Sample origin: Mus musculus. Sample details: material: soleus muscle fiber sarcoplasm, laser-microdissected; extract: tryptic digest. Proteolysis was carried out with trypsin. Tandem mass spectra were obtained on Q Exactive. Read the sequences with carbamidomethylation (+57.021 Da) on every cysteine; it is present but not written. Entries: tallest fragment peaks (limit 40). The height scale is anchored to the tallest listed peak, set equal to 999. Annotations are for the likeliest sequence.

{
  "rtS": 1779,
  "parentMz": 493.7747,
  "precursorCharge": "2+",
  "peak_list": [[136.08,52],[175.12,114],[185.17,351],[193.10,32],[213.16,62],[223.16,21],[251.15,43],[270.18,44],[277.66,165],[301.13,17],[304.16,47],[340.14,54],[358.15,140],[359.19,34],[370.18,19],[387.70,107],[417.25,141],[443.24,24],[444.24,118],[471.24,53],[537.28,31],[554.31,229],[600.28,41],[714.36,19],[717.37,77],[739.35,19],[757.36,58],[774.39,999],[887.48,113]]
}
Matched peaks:
m/z 175.12: y1 +R
m/z 304.16: y2 +E
m/z 417.25: y3 +L
m/z 554.31: y4 +H
m/z 277.66: y4^2
m/z 717.37: y5 +Y
m/z 359.19: y5^2
m/z 774.39: y6 +G
m/z 387.70: y6^2
m/z 887.48: y7 +I
m/z 444.24: y7^2
m/z 213.16: b2 +VI
m/z 270.18: b3 +G
m/z 537.28: y4-17
m/z 757.36: y6-17
m/z 185.17: a2
m/z 223.16: int. HL-28
m/z 251.15: int. HL
m/z 301.13: int. YH
m/z 358.15: int. GYH
m/z 471.24: int. IGYH
m/z 136.08: immonium Y
Peptide call: VIGYHLER
Match probability: 99%
Modified residues: none; Elemental formula: C45H71N13O12; Theoretical neutral mass: 985.5345 Da; Precursor mass error: +0.3 ppm; Intensity explained: 94%; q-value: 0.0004; Protein: Titin (Ttn, A2ASS6); Protein's organism: Mus musculus; Measured neutral mass: 985.535 Da; Order taken from the database: none